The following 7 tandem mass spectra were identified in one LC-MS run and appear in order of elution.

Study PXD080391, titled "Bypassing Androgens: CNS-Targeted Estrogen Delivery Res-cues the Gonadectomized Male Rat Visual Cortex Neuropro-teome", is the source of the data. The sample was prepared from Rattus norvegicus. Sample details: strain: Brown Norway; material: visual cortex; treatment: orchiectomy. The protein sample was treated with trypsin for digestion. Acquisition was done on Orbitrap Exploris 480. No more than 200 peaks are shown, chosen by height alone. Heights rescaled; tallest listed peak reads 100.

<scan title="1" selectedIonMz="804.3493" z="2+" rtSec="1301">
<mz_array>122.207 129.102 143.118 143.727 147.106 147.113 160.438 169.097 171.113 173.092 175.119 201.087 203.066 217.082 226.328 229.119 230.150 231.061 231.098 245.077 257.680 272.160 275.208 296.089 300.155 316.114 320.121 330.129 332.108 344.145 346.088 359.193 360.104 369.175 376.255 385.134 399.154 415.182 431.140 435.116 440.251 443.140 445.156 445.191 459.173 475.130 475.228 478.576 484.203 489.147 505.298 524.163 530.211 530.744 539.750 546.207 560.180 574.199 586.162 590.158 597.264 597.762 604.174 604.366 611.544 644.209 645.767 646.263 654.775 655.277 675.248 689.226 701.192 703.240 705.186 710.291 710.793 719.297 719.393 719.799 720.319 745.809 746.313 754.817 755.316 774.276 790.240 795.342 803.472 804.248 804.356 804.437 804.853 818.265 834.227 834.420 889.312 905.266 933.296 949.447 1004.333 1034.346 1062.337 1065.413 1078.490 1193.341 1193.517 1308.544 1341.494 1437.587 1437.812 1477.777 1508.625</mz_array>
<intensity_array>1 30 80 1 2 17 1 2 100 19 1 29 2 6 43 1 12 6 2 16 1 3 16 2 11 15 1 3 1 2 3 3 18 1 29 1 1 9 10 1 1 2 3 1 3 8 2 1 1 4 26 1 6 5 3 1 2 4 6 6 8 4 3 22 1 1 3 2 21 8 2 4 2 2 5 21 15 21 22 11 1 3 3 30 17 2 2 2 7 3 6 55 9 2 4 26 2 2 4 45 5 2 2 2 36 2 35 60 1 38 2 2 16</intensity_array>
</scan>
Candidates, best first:
1. VAEDDEDDDVETKK [99%]
Elemental formula: C64H102N16O32; Mass error: -0.3 ppm; Precursor neutral mass: 1606.684 Da
Ions assigned:
b2 171.11
a2 143.12
y11 1308.54
y8 949.45
y12 1437.59
y9 1078.49
y10 1193.52
y1-H2O 129.10
y13 2+ 754.82
int AE 201.09
y3 376.26
y4 505.30
y7 834.42
y6 719.39
y5 604.37
y11 2+ 654.78
y12 2+ 719.30
y12-H2O 2+ 710.29
int AE-CO 173.09
int EDD 360.10
y13 2+ isotope 755.32
y1 147.11
y13 1508.63
int ED 245.08
y2 275.21
y12-H2O 2+ isotope 710.79
int AED 316.11
int TK 230.15
b3 300.16
y12 2+ isotope 719.80
int AEDD 431.14
b4 415.18
int DDED 475.13
y11 2+ isotope 655.28
y10 2+ 597.26
int ED-CO 217.08
b5 530.21
int DD 231.06
y9-H2O 2+ 530.74
b9 1004.33
y10 2+ isotope 597.76
int EDDE 489.15
int DDD 346.09
int ETK 359.19
y13-H2O 2+ 745.81
a3 272.16
y13-H2O 2+ isotope 746.31
int DDVE 459.17
y11-H2O 2+ 645.77
y9 2+ 539.75
int DDDV 445.16
int DDV 330.13
b7 774.28
y8 2+ 475.23
y11-H2O 2+ isotope 646.26
int DD-CO 203.07
b8 889.31
int ET 231.10
int DVE 344.15
parent-H2O 2+ 795.34
int DVET 445.19
int VE 229.12

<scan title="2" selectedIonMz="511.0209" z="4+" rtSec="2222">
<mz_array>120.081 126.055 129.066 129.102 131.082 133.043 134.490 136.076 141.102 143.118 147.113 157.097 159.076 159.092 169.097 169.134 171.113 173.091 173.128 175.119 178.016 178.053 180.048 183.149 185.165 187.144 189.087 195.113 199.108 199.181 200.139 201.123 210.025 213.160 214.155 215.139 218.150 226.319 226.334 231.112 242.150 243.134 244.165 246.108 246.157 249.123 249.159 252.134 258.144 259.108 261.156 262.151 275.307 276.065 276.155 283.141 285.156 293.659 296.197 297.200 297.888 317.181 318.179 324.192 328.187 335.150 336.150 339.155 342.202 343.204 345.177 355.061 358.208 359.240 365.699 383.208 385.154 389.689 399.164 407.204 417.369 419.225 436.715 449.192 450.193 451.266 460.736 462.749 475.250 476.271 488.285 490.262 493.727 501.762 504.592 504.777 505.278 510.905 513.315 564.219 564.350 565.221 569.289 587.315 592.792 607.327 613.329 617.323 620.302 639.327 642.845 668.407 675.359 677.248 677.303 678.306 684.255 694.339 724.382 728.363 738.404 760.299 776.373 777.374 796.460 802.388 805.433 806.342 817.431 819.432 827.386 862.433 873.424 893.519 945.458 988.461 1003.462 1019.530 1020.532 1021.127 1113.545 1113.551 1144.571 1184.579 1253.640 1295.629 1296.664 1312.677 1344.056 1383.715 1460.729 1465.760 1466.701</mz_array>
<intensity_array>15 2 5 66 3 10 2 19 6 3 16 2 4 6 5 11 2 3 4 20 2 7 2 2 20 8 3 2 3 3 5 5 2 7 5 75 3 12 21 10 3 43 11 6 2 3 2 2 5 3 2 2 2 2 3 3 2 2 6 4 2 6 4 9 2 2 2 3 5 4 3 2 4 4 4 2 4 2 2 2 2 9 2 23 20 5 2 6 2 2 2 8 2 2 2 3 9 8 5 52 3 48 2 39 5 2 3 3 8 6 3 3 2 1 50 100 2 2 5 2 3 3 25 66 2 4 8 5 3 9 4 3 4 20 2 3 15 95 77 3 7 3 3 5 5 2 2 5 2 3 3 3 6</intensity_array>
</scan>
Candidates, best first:
1. AKPVWYAGRDPAAAPATGNK [90%]
Elemental formula: C92H141N27O26; Mass error: +0.2 ppm; Precursor neutral mass: 2040.054 Da
Ions assigned:
y1-H2O 129.10
y6 587.32
imm(Y) 136.08
y1 147.11
y4 419.23
y5 490.26
imm(W) 159.09
b12 1312.68
b2 200.14
y3 318.18
b13 1383.72
y2 2+ 131.08
y6-H2O 2+ 285.16
y2 261.16
y14 1296.66
Probably co-isolated: ELVLDNC[+57.0215]R (2+, m/z 509.76): y1 175.12, b2 243.13, y2 335.15, b3 342.20, y3 449.19, y4 564.22, y5 677.30, y6 776.37

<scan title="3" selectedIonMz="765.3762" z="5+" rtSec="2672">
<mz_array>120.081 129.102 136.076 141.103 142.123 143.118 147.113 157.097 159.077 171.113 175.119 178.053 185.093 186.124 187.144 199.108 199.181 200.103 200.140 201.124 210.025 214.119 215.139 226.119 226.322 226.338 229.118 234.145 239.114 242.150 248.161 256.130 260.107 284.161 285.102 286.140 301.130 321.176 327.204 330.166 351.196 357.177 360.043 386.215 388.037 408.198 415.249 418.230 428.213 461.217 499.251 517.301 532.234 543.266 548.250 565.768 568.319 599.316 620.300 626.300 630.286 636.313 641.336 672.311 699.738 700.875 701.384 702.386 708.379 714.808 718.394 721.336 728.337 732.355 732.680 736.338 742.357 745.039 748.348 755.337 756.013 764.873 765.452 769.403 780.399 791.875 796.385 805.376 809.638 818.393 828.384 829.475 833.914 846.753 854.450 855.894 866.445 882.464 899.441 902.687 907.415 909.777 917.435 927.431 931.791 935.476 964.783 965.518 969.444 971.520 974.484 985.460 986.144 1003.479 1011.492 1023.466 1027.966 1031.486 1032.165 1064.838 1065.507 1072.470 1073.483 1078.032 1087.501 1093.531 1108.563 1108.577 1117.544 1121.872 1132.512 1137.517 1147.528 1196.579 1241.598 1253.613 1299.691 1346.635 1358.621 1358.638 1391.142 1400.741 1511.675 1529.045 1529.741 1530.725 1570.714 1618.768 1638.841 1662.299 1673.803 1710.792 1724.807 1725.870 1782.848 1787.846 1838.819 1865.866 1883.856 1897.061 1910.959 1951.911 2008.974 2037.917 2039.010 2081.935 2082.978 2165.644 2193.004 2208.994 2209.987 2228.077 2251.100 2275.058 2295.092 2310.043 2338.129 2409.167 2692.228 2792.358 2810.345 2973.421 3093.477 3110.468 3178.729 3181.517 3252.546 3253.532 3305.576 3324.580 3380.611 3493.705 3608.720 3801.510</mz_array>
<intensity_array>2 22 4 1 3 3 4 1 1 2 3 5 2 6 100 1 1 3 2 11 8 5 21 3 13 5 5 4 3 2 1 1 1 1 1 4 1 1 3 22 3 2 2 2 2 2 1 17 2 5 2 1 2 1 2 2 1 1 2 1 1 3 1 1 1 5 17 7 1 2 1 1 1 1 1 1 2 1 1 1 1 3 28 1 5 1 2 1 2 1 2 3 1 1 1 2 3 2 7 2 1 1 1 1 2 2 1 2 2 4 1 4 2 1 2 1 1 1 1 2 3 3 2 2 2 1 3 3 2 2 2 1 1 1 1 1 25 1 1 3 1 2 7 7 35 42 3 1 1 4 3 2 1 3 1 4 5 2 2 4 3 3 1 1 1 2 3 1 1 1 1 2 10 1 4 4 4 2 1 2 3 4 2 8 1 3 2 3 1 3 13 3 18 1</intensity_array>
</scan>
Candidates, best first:
1. TIDLGAAAHYTGDKASPDQNASTHTPQSSAKPSVPSSK [99%]
Elemental formula: C161H256N48O60; Mass error: -0.3 ppm; Precursor neutral mass: 3821.845 Da
Ions assigned:
a2 187.14
y13 1299.69
b3 330.17
y1-H2O 129.10
b2 215.14
y36 3608.72
y7 701.38
y4 418.23
y34 3380.61
int ID-CO 201.12
y22 2251.10
y30 3110.47
y7 isotope 702.39
int ID 229.12
int AAA 214.12
y14 2+ 700.88
y1 147.11
y2 234.15
y29 2973.42
y23 2338.13
imm(Y) 136.08
y33 2+ 1662.30
int DLG 286.14
y28 2810.35
int GAA 200.10
int LG-CO 143.12
y35 3493.71
int PQ 226.12
int TH 239.11
y17 1725.87
y19 1910.96
y8 829.48
y31 3181.52
y7 2+ 351.20
y32 isotope 3253.53
int KA 200.14
y20-NH3 2+ 1011.49
y32 3252.55
int DLGA 357.18
int LG 171.11
int LGA 242.15
int SP 185.09
y14 1400.74
y24 2409.17
y30-NH3 3093.48
y22-NH3 2+ 1117.54
y28-H2O 2792.36
int PSV 284.16
y15 2+ 769.40
y3 321.18
y20 2039.01
int PQSSAK 599.32
int HY 301.13
y27-NH3 2+ 1346.64
y24-NH3 2+ 1196.58
y16 1638.84
y5 517.30
int TG 159.08
int SP-CO 157.10
y33-H2O 3305.58
int TP 199.11
int ASP 256.13

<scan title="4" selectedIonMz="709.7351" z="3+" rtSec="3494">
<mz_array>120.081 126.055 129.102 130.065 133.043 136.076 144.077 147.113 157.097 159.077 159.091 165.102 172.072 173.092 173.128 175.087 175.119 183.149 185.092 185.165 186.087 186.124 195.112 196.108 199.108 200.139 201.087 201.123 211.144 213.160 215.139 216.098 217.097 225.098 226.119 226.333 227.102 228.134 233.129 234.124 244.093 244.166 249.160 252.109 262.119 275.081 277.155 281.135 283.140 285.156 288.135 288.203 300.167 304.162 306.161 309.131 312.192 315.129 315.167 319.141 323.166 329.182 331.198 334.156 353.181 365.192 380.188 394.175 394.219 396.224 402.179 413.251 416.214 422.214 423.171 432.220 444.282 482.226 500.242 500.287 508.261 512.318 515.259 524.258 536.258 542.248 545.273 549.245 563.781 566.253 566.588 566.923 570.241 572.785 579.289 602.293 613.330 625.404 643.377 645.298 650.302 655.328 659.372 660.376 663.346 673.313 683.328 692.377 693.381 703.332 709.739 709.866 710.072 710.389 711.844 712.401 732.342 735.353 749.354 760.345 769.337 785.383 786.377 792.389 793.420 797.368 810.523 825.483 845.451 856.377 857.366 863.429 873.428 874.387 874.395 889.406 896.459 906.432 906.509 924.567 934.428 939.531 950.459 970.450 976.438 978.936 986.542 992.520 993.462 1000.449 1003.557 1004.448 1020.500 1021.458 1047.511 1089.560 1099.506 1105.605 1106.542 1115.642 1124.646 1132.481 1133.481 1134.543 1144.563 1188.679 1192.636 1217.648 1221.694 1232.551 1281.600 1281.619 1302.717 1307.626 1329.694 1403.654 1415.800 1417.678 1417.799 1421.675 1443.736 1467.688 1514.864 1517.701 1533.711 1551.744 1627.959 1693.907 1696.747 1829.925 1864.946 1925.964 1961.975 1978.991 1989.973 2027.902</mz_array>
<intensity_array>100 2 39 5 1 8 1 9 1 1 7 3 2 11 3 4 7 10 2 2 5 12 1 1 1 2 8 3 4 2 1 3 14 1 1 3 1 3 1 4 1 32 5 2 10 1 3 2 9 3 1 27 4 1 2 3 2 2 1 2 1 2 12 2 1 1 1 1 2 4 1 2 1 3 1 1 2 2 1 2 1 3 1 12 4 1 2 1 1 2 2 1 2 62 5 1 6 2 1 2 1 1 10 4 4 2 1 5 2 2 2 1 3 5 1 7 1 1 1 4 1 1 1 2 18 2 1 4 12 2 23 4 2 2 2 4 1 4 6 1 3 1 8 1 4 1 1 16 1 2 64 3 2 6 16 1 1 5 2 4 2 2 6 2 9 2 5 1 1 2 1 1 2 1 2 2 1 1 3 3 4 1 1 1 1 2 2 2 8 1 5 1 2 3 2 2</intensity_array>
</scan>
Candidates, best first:
1. AENGKLVINGKPITIFQER [99%]
Elemental formula: C95H159N27O28; Mass error: -0.6 ppm; Precursor neutral mass: 2126.183 Da
Ions assigned:
imm(F) 120.08
y8 1003.56
y6 793.42
a2 173.09
b2 201.09
y1 175.12
b7 712.40
b6 613.33
y7 906.51
y4 579.29
y5 692.38
int NGK 300.17
b8 825.48
parent 3+ isotope 710.07
int ING 285.16
parent 3+ 709.74
y11 1302.72
int NGKL 413.25
int PIT 312.19
y10 1188.68
y5 isotope 693.38
b3 315.13
y14 1627.96
b11 1124.65
y12 1415.80
b5 500.24
y3 432.22
b9 939.53
y13 1514.86
b12 1221.69
y2 304.16
Probably co-isolated: FNGGGHINHSIFWTNLSPK (3+, m/z 709.36): y1 147.11, y2 244.17, b2 262.12, b3 319.14, y3 331.20, y4 444.28, b6 570.24, y6 659.37, b7 683.33, b8 797.37, y7 845.45, b9 934.43, y8 992.52, b10 1021.46, y9 1105.61, b11 1134.54, y10 1192.64, b12 1281.62, y11 1329.69, y12 1443.74, b13 1467.69, y17 1864.95, y18 1978.99

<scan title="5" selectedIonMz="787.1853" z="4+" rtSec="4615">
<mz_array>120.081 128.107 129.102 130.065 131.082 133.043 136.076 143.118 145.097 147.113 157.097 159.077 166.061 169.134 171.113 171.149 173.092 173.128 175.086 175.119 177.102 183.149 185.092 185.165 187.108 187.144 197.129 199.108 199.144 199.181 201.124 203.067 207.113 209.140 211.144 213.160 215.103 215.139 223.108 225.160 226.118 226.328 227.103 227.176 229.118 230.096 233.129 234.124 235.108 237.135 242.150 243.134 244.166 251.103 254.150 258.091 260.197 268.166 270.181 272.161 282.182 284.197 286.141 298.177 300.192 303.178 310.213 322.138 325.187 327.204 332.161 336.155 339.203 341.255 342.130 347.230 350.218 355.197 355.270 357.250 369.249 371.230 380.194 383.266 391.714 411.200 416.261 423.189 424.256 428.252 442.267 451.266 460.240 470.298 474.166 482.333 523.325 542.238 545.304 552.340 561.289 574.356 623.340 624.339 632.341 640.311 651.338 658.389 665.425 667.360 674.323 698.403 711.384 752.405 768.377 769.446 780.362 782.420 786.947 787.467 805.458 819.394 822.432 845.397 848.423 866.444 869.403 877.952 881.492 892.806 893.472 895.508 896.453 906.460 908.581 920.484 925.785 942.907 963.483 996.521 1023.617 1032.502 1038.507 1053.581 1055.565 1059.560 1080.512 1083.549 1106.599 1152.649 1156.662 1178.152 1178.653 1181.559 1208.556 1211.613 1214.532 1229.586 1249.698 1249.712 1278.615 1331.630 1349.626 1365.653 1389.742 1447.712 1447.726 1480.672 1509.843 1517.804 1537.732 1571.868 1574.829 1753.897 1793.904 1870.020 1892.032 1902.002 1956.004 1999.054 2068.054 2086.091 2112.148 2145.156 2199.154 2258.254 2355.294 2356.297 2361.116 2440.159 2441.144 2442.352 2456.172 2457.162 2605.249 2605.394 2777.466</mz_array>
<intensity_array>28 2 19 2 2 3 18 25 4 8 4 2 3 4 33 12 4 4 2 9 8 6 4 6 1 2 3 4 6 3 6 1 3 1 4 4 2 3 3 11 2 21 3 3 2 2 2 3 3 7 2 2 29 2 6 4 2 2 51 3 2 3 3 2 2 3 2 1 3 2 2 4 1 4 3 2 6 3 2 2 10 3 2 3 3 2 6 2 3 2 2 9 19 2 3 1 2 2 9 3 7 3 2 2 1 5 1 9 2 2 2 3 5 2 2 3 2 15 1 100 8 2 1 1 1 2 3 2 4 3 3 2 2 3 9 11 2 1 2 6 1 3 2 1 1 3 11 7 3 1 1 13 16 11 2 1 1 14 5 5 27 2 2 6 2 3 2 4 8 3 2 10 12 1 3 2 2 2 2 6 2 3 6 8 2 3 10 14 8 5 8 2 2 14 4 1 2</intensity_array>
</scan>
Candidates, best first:
1. GIVVTAYSPLGSPDRPSAKPEDPVLLEIPK [90%]
Elemental formula: C143H233N35O44; Mass error: +1.6 ppm; Precursor neutral mass: 3144.712 Da
Ions assigned:
b3 270.18
b2 171.11
y2 244.17
a2 143.12
y1-H2O 129.10
imm(Y) 136.08
y22 2+ isotope 1178.65
y22 isotope 2356.30
y22 2+ 1178.15
b4 369.25
y22 2355.29
y8 908.58
y1 147.11
y20 2145.16
int VTA-H2O 254.15
y11 1249.70
a4 341.26
int TAY 336.16
int PED 342.13
int PVLLE 552.34
y21 2258.25
int VVTA 371.23
y25 3+ 892.81
int VTA 272.16
int KPE 355.20
y3 357.25
int PVLLEI 665.43
b5 470.30
int TAYS 423.19
int PLG 268.17
y26 2777.47
int PVL 310.21
int SPL 298.18
y5 2+ 300.19
b6-H2O 523.33
y24 2605.39
y10 1152.65
int PEDPVL 651.34
int AYS 322.14
y9 1023.62
Probably co-isolated: VHLTPYAVDSPTC[+57.0215]DFLELQR (3+, m/z 787.72): y1 175.12, b2 237.14, y2 303.18, b3 350.22, y3 416.26, b4 451.27, y4 545.30, y5 658.39, b6 711.38, b7 782.42, y6 805.46, b8 881.49, y7 920.48, b9 996.52, y8 1080.51, b10 1083.55, y9 1181.56, y10 1278.62, y11 1365.65, y12 1480.67

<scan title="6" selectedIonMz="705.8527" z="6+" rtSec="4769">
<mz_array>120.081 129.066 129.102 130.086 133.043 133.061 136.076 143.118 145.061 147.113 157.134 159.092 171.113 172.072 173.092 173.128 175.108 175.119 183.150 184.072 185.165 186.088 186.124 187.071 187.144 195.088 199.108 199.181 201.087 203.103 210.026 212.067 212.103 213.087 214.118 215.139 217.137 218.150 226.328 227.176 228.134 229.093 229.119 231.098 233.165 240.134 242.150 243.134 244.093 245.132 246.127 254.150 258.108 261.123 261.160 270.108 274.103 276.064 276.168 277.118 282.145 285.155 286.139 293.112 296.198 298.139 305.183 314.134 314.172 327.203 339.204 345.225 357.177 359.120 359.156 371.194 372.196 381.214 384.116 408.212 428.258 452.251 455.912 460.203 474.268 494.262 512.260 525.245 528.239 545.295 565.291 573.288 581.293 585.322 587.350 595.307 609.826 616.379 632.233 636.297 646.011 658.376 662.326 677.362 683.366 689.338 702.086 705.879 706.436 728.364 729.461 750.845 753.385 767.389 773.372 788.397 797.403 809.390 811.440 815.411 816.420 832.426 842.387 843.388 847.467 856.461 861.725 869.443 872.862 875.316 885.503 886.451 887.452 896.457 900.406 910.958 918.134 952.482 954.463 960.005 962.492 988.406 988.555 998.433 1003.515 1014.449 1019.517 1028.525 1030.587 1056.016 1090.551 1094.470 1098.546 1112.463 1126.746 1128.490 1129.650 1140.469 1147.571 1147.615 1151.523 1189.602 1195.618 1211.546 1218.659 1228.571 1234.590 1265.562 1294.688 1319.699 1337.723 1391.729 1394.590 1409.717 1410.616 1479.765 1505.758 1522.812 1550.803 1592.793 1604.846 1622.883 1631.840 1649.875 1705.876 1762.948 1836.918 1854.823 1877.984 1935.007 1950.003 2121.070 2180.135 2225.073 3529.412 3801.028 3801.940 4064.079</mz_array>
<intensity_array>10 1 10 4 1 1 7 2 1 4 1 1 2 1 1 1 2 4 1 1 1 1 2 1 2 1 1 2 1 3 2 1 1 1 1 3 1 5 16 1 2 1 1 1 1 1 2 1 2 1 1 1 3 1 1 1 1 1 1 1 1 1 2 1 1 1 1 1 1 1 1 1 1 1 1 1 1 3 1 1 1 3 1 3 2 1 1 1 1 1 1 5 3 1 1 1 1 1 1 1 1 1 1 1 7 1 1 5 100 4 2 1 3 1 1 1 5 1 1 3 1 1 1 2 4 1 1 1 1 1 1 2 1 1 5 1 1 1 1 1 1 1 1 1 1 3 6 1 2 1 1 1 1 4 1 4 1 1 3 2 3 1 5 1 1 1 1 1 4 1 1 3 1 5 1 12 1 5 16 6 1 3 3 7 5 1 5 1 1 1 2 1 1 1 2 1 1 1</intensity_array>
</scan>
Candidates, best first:
1. KPRPTRAEGSDVANAVLDGADC[+57.0215]IMLSGETAKGDYPLEAVR [99%]
Elemental formula: C178H293N53O62S2; Mass error: -2.8 ppm; Precursor neutral mass: 4229.073 Da
Ions assigned:
b15 1550.80
b14 1479.77
b16 1649.88
imm(Y) 136.08
b13 2+ 683.37
y9 1019.52
y15 1592.79
y17 1836.92
a15 1522.81
b11 1195.62
y16 1705.88
b12 1294.69
y1 175.12
y7 847.47
y14 2+ 753.39
int AEG 258.11
y10 1147.62
y4 474.27
y18 1950.00
int DGA 244.09
int DVA 286.14
imm(C(cam)) 133.04
b21 2121.07
int LEA 314.17
y12 1319.70
int GSDV 359.16
b17 1762.95
y11 1218.66
int VAN 285.16
y5 587.35
b18 1877.98
y8 962.49
y3 345.23
b15-NH3 2+ 767.39
b13 3+ 455.91
y20 2225.07
b19 1935.01
int EGS 274.10
y11 2+ 609.83
int DGAD 359.12
int LDGA 357.18
y14 1505.76

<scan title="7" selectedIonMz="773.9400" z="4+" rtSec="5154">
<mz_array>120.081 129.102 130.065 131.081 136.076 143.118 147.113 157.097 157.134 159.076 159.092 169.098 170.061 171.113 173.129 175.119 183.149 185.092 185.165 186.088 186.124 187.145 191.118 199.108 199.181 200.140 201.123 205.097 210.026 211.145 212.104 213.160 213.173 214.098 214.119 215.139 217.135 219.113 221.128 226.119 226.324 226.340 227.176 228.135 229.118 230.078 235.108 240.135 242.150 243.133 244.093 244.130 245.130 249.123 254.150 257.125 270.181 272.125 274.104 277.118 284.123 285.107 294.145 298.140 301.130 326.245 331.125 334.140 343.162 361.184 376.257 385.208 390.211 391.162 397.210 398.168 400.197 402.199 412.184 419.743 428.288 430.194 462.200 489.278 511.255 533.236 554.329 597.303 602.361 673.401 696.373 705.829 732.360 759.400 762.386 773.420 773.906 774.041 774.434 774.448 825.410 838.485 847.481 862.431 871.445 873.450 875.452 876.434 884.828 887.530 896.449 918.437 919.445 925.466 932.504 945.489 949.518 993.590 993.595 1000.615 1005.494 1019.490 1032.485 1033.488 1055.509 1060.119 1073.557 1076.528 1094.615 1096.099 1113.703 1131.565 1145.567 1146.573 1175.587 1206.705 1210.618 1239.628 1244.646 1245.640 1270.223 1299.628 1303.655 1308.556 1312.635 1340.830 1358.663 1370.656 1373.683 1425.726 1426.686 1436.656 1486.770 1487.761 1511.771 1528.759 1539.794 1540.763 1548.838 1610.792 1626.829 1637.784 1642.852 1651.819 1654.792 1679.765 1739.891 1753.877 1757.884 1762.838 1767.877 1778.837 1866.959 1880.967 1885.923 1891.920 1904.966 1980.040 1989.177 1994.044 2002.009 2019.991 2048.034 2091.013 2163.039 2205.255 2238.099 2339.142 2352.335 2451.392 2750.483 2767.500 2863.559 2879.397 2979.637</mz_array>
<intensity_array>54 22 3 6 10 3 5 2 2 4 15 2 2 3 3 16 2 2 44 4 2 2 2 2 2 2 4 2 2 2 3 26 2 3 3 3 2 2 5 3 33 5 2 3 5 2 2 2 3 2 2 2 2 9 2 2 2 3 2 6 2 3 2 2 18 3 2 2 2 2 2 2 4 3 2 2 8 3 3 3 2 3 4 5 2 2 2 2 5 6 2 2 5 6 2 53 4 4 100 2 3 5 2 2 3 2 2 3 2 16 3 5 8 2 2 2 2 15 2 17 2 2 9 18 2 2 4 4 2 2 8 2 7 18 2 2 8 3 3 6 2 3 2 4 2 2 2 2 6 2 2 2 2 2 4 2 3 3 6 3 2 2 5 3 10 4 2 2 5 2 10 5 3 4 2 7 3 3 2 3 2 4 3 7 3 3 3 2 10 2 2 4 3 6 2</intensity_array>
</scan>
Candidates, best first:
1. IVLDNSVFSEHRNLQNLLILTAIKADR [90%]
Elemental formula: C137H230N40O41; Mass error: +5.4 ppm; Precursor neutral mass: 3091.731 Da
Ions assigned:
imm(F) 120.08
a2 185.17
b2 213.16
y9 1000.62
y8 887.53
y1 175.12
y20 2352.34
y10 1113.70
y6 673.40
y4 489.28
y5 602.36
y24 2767.50
b13 1511.77
y25-NH3 2863.56
b17 1980.04
b8-NH3 871.45
b16 1866.96
y19 2205.26
b3 326.25
y23 3+ 884.83
y17 1989.18
y24-NH3 2750.48
y12 1340.83
int LDN 343.16
b19-H2O 2+ 1094.62
b16-NH3 2+ 925.47
y26 2979.64
y3 361.18
y21 2451.39
Probably co-isolated: SADGVIVSGVKDVDDFFEHER (3+, m/z 774.37): b2 159.08, b3 274.10, b4 331.13, b5 430.19, y10 1308.56, y11 1436.66, y14 1679.77, y15 1778.84, y16 1891.92, y19 2163.04